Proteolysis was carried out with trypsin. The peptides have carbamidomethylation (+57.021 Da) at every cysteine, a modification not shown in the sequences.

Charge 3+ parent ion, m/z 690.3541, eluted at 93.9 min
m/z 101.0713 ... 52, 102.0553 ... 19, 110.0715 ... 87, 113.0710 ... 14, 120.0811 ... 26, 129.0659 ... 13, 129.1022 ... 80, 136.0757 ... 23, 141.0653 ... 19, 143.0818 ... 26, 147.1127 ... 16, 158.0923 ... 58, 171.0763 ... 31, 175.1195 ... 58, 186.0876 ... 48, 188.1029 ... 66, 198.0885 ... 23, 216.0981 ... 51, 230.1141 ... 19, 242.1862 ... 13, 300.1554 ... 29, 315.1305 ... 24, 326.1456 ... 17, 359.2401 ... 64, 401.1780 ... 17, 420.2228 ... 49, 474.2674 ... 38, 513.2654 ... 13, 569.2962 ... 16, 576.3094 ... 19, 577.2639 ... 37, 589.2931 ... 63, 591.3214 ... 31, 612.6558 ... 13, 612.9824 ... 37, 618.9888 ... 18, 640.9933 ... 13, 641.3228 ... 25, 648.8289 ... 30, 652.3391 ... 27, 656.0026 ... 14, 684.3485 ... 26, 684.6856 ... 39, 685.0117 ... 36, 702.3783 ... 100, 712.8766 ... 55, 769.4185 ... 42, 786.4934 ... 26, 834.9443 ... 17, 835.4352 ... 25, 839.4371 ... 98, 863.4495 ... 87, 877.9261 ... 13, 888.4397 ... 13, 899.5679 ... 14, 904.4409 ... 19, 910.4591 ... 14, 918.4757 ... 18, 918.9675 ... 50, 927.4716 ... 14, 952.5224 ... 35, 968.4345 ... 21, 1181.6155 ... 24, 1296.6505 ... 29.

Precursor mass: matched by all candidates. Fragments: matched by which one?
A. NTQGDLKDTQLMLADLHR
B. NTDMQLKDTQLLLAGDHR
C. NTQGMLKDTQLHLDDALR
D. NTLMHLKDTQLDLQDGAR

Choice C (NTQGMLKDTQLHLDDALR). Matched fragment ions of the b and y series: 6 for A, 3 for B, 20 for C and 3 for D.

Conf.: very high
Ions assigned: y1 = 175.12, y3 = 359.24, y4 = 474.27, y5 = 589.29, y6 = 702.38, y7 = 839.44, y7(2+) = 420.22, y8 = 952.52, y10 = 1181.62, y10(2+) = 591.32, y11 = 1296.65, y11(2+) = 648.83, y12(2+) = 712.88, y13(2+) = 769.42, y14(2+) = 834.94, y15(2+) = 863.45, y16(2+) = 927.47, y17(3+) = 652.34, b2 = 216.10, b4 = 401.18, b12(2+) = 684.35, y1-NH3 = 158.09, y16-H2O(2+) = 918.48, y16-NH3(2+) = 918.97, b2-H2O = 198.09, b3-H2O = 326.15, a2 = 188.10, precursor-NH3(3+) = 684.69, internal QG = 186.09, internal TQ = 230.11, internal LK = 242.19, internal DAL = 300.16, Q immonium = 101.07, H immonium = 110.07